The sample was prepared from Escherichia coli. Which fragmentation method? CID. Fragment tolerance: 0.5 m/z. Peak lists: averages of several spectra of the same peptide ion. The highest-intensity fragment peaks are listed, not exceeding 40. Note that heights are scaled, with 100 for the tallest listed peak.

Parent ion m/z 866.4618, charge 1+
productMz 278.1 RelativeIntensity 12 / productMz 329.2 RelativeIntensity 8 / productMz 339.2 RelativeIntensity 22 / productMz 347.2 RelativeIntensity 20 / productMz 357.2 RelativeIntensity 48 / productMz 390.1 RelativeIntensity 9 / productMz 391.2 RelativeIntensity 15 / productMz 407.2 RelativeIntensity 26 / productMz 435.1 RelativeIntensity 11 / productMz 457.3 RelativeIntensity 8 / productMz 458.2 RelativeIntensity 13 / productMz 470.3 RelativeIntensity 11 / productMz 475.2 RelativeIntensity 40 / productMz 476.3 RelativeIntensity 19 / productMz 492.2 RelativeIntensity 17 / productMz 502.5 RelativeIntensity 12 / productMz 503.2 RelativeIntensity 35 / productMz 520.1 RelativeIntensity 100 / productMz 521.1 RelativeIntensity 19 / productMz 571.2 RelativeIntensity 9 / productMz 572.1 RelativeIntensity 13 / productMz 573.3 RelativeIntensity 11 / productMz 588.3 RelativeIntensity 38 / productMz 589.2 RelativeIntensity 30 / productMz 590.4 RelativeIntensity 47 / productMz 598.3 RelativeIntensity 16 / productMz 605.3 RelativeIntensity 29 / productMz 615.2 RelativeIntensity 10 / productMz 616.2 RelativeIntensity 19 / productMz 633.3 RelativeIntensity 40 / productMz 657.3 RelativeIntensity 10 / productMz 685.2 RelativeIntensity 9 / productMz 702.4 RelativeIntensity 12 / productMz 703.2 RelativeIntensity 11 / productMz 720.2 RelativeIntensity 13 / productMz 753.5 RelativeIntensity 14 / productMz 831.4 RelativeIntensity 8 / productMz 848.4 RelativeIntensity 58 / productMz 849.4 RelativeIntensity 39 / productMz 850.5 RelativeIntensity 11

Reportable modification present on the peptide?
No, there is none to report.

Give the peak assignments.
- y3, 347.2
- y5, 590.4
- y6, 753.5
- b3, 391.2
- b4, 520.1
- b5, 633.3
- b6, 720.2
- y3-H2O, 329.2
- y4-H2O, 458.2
- b5-H2O, 615.2
- b6-H2O, 702.4
- a4, 492.2
- a5, 605.3
- p-H2O, 848.4
- b4 13C, 521.1

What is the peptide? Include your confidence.
  IYNEISK, 0.99

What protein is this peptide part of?
Probable Fe(2+)-trafficking protein (yggX, P0A8P3), residues 30 to 36.